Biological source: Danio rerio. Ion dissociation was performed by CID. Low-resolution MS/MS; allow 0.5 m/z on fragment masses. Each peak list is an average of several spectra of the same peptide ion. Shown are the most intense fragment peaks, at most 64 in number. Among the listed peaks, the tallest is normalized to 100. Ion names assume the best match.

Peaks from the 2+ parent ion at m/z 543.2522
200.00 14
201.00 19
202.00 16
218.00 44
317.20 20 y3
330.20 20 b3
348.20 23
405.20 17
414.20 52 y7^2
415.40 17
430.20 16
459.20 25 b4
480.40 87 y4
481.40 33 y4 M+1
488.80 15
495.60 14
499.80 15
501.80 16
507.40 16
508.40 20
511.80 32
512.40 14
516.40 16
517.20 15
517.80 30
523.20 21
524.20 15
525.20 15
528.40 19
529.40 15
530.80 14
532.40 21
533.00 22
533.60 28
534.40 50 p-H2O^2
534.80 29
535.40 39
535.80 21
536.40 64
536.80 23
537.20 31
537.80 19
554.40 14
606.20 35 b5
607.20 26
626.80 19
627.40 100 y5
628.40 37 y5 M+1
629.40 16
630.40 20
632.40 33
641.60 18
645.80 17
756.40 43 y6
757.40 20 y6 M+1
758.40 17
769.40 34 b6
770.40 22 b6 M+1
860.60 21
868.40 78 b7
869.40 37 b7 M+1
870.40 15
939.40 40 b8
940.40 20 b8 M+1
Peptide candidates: {"Q[-17.0265]FAEM[+15.9949]YVAK": "almost certain"}
PTMs: cyclisation to pyroglutamate on Q1 and oxidation on M5; Calculated mass: 1084.4899 Da; Explained intensity: 44%; Backbone bonds with an ion: 7 of 8; From protein: Elongation factor 2b (eef2b, Q6P3J5); Species: Danio rerio